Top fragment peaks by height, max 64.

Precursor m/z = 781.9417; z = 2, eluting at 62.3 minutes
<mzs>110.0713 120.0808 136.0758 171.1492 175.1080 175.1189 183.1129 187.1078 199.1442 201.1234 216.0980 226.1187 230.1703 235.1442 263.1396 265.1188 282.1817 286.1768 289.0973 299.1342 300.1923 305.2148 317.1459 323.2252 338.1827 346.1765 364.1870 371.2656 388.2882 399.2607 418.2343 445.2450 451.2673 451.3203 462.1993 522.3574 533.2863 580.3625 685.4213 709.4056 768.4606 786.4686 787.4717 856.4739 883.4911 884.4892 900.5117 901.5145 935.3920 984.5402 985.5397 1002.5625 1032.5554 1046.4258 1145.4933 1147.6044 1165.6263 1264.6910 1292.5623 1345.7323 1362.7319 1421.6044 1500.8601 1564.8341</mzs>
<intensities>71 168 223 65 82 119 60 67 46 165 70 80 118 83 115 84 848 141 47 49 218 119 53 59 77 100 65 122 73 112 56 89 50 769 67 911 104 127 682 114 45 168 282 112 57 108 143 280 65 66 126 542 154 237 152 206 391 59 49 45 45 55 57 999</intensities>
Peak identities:
- 451.3203: y1 +K(tmtpro)
- 522.3574: y2 +A
- 685.4213: y3 +Y
- 786.4686: y4 +T
- 900.5117: y5 +N
- 201.1234: b2 +LS
- 300.1923: b3 +V
- 399.2607: b4 +V
- 768.4606: y4-H2O
- 883.4911: y5-NH3
- 984.5402: y6-NH3
- 1147.6044: y7-NH3
- 1345.7323: y9-NH3
- 183.1129: b2-H2O
- 282.1817: b3-H2O
- 371.2656: a4
- 171.1492: internal VV-CO
- 187.1078: internal SV
- 199.1442: internal VV
- 216.0980: internal TN
- 235.1442: internal VY-CO
- 263.1396: internal VY
- 265.1188: internal YT
- 286.1768: internal SVV
- 299.1342: internal TNT-H2O
- 317.1459: internal TNT
- 346.1765: internal VYT-H2O
- 364.1870: internal VYT
- 136.0758: imm Y
- 305.2148: whole tag
Top hit: LSVVYTNTYAK(tmtpro)
Confidence in the match: very high, 99%
Modifications: a TMTpro tag on K11; Molecular formula: C66[13C]7H116N14[15N]2O21; Monoisotopic mass: 1561.8676 Da; Mass error: +0.8 ppm; Share of listed intensity explained: 53%; Neutral mass: 1561.869 Da; Order taken from the database: L1-S2, Y5-T6

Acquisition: The sample comes from Rattus norvegicus. Conditions of this sample: material: hippocampus; time: young adult (8 weeks old at start); tmt mix: ethanol gavage and water gavage rats; fraction: 5. Cleavage enzyme: trypsin. Instrument: Q Exactive HF.